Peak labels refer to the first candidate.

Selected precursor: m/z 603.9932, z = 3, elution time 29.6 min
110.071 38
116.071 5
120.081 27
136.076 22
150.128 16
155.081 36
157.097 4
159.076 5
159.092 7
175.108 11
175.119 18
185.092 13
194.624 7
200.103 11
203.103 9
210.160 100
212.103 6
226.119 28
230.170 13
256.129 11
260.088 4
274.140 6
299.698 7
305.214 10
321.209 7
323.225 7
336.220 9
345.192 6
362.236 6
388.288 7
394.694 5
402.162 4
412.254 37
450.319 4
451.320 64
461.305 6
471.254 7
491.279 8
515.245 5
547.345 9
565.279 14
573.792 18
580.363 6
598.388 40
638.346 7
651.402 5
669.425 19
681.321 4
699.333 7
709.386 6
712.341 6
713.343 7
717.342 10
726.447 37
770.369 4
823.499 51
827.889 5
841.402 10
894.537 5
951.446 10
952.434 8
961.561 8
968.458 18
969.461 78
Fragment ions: 451.320 y(1), 598.388 y(2), 299.698 y(2)++, 669.425 y(3), 726.447 y(4), 823.499 y(5), 412.254 y(5)++, 894.537 y(6), 203.103 b(2), 274.140 b(3), 717.342 b(8), 185.092 b(2)-H2O, 256.129 b(3)-H2O, 699.333 b(8)-H2O, 770.369 b(9)-H2O, 969.461 b(11)-H2O, 175.108 a(2), 155.081 int PG, 159.076 int AS, 200.103 int AQ, 226.119 int APG, 260.088 int SGD, 120.081 imm F, 305.214 intact tag
Candidate sequences: {"TTAASGDLAQAPGAFK[TMTpro]": "confident, 99%"}
Chemical formula: C73[13C]7H129N19[15N]2O26
Precursor mass error: -0.9 ppm
Share of listed intensity explained: 54%
Bonds covered: 9 of 15
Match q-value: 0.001
Neutral mass: 1808.958 Da

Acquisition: The sample is from Mus musculus. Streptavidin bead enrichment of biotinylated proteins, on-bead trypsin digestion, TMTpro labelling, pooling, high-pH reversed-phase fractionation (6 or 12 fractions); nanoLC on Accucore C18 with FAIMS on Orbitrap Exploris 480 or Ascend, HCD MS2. The sample: extract: streptavidin-enriched biotinylated proteins; fraction: fraction 4. The protease here was trypsin. The data were collected using HCD fragmentation.